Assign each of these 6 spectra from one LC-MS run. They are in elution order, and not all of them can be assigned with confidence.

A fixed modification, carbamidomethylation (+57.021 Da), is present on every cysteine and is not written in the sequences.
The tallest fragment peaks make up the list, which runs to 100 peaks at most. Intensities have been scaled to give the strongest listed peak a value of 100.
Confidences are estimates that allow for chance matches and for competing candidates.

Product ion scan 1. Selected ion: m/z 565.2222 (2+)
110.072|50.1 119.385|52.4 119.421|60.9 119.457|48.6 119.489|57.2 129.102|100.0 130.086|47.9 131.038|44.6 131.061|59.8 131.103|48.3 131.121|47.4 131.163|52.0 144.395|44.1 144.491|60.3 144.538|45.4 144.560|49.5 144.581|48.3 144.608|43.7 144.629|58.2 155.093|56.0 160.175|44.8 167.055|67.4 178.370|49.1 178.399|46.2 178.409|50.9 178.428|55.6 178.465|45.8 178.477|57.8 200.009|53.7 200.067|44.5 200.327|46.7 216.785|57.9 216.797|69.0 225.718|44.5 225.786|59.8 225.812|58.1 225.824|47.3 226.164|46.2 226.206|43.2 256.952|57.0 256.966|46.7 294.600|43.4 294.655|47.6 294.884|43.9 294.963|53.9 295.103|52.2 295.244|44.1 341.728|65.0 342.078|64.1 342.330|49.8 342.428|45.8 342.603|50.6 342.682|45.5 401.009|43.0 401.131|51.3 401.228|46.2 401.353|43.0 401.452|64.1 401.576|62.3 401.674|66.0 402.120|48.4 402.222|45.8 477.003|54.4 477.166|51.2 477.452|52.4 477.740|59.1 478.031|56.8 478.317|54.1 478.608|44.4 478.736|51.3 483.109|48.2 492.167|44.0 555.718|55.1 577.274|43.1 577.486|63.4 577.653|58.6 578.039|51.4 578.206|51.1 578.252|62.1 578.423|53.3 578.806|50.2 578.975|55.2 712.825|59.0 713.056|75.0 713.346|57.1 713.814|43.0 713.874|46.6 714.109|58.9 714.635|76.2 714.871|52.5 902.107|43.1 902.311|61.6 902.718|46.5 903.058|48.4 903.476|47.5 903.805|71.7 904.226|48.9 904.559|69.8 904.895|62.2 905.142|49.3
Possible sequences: unassigned
Precursor neutral mass: 1128.430 Da

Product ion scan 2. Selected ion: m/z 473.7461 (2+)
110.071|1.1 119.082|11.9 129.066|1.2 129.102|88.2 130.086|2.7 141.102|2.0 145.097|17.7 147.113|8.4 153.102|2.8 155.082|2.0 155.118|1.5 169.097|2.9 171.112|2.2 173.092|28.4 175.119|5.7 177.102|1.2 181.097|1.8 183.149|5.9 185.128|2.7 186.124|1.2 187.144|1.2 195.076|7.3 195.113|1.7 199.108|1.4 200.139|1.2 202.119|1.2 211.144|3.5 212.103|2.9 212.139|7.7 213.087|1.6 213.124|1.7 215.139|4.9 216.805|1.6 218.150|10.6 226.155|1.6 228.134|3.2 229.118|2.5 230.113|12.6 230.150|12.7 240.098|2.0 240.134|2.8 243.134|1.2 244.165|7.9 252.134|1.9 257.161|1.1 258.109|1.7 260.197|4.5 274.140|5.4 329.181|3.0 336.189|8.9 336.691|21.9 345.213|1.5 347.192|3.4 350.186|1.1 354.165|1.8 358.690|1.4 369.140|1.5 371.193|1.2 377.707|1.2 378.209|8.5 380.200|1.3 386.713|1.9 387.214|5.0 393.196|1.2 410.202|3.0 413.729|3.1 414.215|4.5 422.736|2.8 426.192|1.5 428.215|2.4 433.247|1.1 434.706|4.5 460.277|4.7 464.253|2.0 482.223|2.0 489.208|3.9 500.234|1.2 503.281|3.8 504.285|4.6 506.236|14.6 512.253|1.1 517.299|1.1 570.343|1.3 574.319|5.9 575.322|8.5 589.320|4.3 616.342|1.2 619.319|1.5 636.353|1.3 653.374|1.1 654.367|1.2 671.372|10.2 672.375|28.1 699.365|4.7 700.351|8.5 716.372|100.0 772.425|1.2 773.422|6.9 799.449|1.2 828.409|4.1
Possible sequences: {"TQQELEAK": "90%"}
Intensity explained: 27% | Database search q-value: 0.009 | Taxon: Phaffia rhodozyma | Precursor neutral mass: 945.478 Da | Order not fixed by the main ion series: T1-Q2
Peak assignments: 129.102 -> y1-H2O; 130.086 -> y1-NH3; 147.113 -> y1; 200.139 -> y2-H2O; 202.119 -> a2; 212.103 -> b2-H2O; 213.087 -> b2-NH3; 218.150 -> y2; 230.113 -> b2; 329.181 -> y3-H2O; 347.192 -> y3; 350.186 -> y6-H2O^2; 414.215 -> y7-H2O^2; 460.277 -> y4; 589.320 -> y5; 699.365 -> y6-H2O; 700.351 -> y6-NH3; 828.409 -> y7-NH3
Probable second peptide in the scan: TATPAASTPK/2 at m/z 472.76, with 173.092 -> b2; 244.165 -> y2; 274.140 -> b3; 345.213 -> y3; 371.193 -> b4; 503.281 -> y5; 574.319 -> y6; 671.372 -> y7

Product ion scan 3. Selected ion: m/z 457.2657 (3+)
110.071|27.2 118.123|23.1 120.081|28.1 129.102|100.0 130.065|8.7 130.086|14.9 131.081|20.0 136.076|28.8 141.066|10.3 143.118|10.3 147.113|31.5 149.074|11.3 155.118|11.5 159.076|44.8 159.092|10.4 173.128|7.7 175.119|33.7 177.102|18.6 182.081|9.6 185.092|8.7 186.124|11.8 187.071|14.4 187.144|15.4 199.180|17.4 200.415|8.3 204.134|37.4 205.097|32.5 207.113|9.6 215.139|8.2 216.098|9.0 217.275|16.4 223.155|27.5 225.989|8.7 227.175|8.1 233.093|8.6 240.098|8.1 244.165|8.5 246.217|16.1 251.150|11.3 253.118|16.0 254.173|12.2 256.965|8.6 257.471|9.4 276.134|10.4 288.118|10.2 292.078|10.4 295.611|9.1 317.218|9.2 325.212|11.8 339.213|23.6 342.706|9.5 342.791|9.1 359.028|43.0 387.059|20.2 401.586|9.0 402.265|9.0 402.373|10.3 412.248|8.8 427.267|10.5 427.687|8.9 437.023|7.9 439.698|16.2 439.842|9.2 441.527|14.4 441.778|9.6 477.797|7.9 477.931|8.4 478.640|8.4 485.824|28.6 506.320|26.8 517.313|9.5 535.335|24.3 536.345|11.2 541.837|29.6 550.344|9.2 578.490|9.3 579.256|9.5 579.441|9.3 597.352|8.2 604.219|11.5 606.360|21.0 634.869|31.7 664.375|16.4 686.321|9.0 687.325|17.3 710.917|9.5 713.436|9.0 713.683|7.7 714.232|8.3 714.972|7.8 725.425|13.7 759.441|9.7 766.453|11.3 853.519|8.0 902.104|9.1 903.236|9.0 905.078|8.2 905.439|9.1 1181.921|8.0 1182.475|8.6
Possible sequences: {"TGEAVTRPLGAIGK": "95%"}
Intensity explained: 27% | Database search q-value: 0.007 | Taxon: Phaffia rhodozyma | Precursor neutral mass: 1368.775 Da | Order not fixed by the main ion series: V5-A11
Peak assignments: 129.102 -> y1-H2O; 130.086 -> y1-NH3; 131.081 -> a2; 141.066 -> b2-H2O; 147.113 -> y1; 159.076 -> b2; 186.124 -> y2-H2O; 204.134 -> y2; 288.118 -> b3; 317.218 -> y3; 506.320 -> y10^2; 541.837 -> y11^2; 597.352 -> y12-H2O^2; 606.360 -> y12^2; 634.869 -> y13^2

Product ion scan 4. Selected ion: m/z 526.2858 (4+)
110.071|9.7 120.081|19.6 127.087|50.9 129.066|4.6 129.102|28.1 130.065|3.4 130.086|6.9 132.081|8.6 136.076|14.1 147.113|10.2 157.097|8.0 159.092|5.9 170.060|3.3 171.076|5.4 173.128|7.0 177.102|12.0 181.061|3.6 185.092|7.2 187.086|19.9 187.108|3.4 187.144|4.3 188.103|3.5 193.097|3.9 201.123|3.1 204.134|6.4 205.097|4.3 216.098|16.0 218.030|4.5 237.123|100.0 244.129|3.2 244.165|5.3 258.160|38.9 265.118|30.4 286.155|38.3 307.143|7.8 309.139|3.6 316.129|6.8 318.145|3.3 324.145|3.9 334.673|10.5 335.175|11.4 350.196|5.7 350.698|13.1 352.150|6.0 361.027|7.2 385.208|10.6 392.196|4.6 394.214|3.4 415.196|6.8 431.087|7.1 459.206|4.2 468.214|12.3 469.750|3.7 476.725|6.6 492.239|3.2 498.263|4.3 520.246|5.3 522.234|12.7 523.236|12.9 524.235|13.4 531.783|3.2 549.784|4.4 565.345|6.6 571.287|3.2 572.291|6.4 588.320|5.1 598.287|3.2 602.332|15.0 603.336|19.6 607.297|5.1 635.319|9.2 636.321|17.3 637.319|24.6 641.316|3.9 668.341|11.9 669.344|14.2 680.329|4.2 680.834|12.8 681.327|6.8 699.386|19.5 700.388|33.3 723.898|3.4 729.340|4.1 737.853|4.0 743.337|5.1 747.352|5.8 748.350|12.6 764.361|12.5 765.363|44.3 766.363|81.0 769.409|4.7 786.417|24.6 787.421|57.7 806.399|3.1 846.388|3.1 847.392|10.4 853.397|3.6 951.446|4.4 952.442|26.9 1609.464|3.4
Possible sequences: {"SKPNTQATVICSHLPAHLK": "30%", "something unlisted": "70%"}
Precursor neutral mass: 2101.114 Da
Peak assignments: 110.071 -> imm. H; 129.102 -> y1-H2O; 130.086 -> y1-NH3; 147.113 -> y1; 157.097 -> b3^2; 531.783 -> y9^2; 565.345 -> y5; 588.320 -> y10^2; 635.319 -> b12-H2O^2; 723.898 -> y13^2
Probable second peptide in the scan: TYSPPLNMK/2 at m/z 525.77, with 265.118 -> b2; 352.150 -> b3; 392.196 -> y3; 602.332 -> y5; 699.386 -> y6; 786.417 -> y7

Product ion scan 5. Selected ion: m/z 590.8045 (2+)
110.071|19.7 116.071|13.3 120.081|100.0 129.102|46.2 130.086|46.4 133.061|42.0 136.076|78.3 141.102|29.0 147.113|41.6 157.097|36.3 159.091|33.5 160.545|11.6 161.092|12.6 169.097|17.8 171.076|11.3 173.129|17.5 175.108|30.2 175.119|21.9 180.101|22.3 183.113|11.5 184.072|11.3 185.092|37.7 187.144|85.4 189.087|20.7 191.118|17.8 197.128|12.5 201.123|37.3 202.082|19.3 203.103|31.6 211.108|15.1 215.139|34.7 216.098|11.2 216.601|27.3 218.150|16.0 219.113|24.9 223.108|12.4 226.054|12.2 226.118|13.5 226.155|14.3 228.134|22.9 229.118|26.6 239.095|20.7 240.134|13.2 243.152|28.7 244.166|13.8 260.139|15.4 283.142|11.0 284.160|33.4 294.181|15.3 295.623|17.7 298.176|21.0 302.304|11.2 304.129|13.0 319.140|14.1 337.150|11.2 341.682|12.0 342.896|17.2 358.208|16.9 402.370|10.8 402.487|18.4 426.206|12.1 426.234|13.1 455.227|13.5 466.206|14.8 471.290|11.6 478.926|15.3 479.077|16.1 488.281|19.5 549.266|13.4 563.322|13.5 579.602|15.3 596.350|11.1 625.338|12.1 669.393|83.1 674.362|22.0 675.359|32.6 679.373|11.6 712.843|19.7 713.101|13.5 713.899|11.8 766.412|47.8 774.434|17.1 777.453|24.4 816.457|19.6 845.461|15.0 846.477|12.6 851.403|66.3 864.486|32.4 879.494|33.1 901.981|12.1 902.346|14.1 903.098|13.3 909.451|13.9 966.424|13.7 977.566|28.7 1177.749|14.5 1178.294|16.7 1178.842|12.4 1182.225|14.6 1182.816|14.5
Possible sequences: {"GGSYFPTINPK": "95%"}
Intensity explained: 22% | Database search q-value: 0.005 | Taxon: Phaffia rhodozyma | Precursor neutral mass: 1179.594 Da | Order not fixed by the main ion series: G1-S3, P6-T7
Peak assignments: 120.081 -> imm. F; 129.102 -> y1-H2O; 130.086 -> y1-NH3; 136.076 -> imm. Y; 147.113 -> y1; 184.072 -> b3-H2O; 202.082 -> b3; 226.155 -> y2-H2O; 244.166 -> y2; 358.208 -> y3; 471.290 -> y4; 669.393 -> y6; 816.457 -> y7

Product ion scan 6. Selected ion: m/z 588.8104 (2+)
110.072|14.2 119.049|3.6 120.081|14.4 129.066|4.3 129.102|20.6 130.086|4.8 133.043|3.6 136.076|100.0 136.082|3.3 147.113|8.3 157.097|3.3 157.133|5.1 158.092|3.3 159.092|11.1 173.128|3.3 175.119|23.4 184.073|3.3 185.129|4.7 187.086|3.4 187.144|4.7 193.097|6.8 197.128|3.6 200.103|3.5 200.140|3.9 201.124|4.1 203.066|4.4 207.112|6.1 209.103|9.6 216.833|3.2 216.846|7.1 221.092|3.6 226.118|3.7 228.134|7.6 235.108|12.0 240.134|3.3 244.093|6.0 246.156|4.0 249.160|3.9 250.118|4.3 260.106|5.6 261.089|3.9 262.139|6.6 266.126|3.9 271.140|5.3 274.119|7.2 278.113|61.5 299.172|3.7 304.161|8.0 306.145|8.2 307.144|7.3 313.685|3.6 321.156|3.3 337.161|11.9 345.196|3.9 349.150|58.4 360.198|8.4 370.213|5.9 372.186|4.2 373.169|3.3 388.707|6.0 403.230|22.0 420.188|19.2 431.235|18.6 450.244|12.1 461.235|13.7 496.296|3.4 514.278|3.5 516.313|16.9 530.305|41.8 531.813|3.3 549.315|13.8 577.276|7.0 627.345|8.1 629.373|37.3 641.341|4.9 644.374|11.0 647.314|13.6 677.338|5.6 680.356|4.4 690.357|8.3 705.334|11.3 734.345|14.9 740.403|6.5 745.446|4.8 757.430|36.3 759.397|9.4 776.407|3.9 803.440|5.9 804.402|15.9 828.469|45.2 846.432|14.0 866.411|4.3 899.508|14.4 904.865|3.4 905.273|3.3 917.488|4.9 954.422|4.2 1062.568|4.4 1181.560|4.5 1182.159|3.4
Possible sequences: unidentified
Precursor neutral mass: 1175.606 Da
Part of the spectrum fits: AHQLVMEGYSWAQDK/3 at m/z 588.28, with 147.113 -> y1; 209.103 -> b2; 262.139 -> y2; 337.161 -> b3; 450.244 -> b4; 461.235 -> y4; 549.315 -> b5; 647.314 -> y5; 680.356 -> b6; 734.345 -> y6

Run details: Sample: Phaffia rhodozyma. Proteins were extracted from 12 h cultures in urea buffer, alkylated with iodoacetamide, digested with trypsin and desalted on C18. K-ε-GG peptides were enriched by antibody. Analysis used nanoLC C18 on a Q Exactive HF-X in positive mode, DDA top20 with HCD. The sample: strain: CBS 6938; genotype: wild type; material: cells; time: 12 h culture; extract: K-ε-GG ubiquitin remnant peptide enrichment. Proteins were subjected to digestion with trypsin. Fragmentation was carried out by HCD, with Q Exactive HF-X as the instrument.